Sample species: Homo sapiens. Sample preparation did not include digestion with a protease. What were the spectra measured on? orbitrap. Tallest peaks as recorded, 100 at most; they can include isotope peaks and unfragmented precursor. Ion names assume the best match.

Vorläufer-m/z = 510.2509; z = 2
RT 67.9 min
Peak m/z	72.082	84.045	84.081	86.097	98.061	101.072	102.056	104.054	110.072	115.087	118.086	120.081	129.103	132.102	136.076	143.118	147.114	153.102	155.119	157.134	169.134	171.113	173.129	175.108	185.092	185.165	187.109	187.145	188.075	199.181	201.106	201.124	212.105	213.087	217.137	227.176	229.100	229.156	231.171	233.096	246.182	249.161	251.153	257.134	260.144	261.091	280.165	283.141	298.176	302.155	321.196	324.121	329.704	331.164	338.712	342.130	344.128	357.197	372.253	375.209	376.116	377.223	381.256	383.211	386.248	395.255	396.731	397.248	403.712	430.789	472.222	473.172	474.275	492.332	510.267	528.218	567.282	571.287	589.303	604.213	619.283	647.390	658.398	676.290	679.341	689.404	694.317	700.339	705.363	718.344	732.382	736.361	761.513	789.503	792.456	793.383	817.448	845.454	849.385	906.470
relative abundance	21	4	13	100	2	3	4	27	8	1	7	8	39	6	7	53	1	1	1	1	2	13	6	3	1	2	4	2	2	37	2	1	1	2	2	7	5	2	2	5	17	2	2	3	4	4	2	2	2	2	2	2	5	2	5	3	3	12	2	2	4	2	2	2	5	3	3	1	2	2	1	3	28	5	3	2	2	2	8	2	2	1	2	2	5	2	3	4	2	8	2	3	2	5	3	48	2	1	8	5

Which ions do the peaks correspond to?
118.086 is y1 +V | 246.182 is y2 +K | 377.223 is y3 +M | 474.275 is y4 +P | 589.303 is y5 +D | 718.344 is y6 +E | 849.385 is y7 +M | 171.113 is b2 +GL | 302.155 is b3 +M | 229.156 is y2-NH3 | 571.287 is y5-H2O | 700.339 is y6-H2O | 153.102 is b2-H2O | 528.218 is b5-H2O | 143.118 is a2 | 185.092 is internal-DP-CO | 201.106 is internal-PM-CO | 213.087 is internal-DP | 229.100 is internal-PM | 233.096 is internal-ME-CO | 260.144 is internal-MK | 261.091 is internal-ME | 324.121 is internal-EDP-H2O | 342.130 is internal-EDP | 344.128 is internal-DPM | 357.197 is internal-PMK | 376.116 is internal-MED | 472.222 is internal-DPMK | 473.172 is internal-MEDP | 72.082 is Imm-V | 84.045 is Imm-E-H2O | 84.081 is Imm-K-NH3 | 86.097 is Imm-L/I | 102.056 is Imm-E | 104.054 is Imm-M

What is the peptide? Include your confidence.
GLMEDPMKV (prob. 0.99)

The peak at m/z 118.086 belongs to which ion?
The ion y1 gives the peak at m/z 118.086; it corresponds to the last residue (V), charge 1+.

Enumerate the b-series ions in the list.
b2 and b3.